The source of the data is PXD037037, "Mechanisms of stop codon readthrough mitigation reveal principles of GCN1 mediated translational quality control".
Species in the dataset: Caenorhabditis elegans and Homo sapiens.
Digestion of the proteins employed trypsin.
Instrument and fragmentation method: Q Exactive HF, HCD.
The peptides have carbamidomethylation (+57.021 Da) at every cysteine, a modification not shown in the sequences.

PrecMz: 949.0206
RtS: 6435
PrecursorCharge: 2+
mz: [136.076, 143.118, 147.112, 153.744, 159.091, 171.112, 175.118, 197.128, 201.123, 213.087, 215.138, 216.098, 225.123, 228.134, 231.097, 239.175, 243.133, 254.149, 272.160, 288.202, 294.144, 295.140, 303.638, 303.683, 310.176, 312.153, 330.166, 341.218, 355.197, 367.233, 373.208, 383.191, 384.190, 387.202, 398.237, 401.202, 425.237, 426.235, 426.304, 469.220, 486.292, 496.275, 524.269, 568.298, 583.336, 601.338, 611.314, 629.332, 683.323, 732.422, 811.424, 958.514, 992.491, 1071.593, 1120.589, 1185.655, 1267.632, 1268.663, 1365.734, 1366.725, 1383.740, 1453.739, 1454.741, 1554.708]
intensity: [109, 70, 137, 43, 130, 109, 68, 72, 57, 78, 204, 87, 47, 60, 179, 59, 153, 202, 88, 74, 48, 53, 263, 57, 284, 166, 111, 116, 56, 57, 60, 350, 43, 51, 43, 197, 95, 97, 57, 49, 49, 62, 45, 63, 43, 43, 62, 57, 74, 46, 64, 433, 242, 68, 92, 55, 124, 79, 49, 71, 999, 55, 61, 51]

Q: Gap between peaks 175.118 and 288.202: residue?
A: A difference of 113.084 is observed; it matches leucine or isoleucine (L/I), residue mass 113.084.

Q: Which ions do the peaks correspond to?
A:
  175.118 y1 +R
  288.202 y2 +I
  732.422 y6
  958.514 y8 +PE
  1071.593 y9 +L
  1383.740 y12 +PTN
  171.112 b2 +GL
  272.160 b3 +T
  401.202 b4 +E
  1365.734 y12-18
  1366.725 y12-17
  254.149 b3-18
  383.191 b4-18
  496.275 b5-18
  143.118 a2
  373.208 a4
  197.128 int LT-18
  213.087 int TE-18
  215.138 int LT
  216.098 int TN
  225.123 int EI-18
  228.134 int NL
  231.097 int TE
  243.133 int EI
  426.235 int IPTN

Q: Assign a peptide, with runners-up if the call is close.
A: GLTEIPTNLPETITEIR, probability 99%

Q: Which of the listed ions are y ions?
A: y1, y2, y6, y8, y9 and y12.

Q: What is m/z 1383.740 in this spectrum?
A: m/z 1383.740 represents y12, namely the last 12 residues (PTNLPETITEIR), charge 1+.

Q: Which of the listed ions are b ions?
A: b2, b3 and b4.

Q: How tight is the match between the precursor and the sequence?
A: The calculated m/z equals 949.0175; accordingly, the error equals +3.3 ppm.